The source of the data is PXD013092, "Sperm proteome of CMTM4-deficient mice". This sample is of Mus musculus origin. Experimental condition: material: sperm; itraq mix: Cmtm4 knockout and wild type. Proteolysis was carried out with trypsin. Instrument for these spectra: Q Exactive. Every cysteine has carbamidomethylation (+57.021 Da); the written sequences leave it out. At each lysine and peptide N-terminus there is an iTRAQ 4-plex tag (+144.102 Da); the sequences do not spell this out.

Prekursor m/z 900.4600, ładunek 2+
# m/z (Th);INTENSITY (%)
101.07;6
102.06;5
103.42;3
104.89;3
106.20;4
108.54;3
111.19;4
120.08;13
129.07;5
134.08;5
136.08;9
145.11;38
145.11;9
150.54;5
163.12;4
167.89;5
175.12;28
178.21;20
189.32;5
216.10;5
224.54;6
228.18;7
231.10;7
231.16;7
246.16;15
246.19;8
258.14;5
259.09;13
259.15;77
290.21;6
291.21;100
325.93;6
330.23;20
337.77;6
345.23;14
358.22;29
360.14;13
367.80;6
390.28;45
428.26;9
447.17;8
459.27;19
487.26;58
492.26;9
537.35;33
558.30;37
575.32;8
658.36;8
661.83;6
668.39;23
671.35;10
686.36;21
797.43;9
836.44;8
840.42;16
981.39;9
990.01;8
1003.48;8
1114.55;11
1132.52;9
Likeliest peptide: NVEAQSTEEMFVK (99%)
Molecular formula: C72[13C]6H126N18[15N]2O26S; Mass error: +2.2 ppm; Intensity explained: 69%; Bonds covered: 10 of 12; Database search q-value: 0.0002; Observed mass: 1798.905 Da
What each peak is: Q immonium 101.07 | E immonium 102.06 | F immonium 120.08 | intact tag 145.11 | int(QS) 216.10 | int(TE) 231.10 | a1 231.16 | int(EE) 259.09 | b1 259.15 | y1 291.21 | a2 330.23 | b2 358.22 | int(TEE) 360.14 | y2 390.28 | int(STEE) 447.17 | a3 459.27 | b3 487.26 | y3 537.35 | b4 558.30 | a5 658.36 | y4 668.39 | b5 686.36 | y5 797.43 | b8 1003.48 | y8 1114.55 | b9 1132.52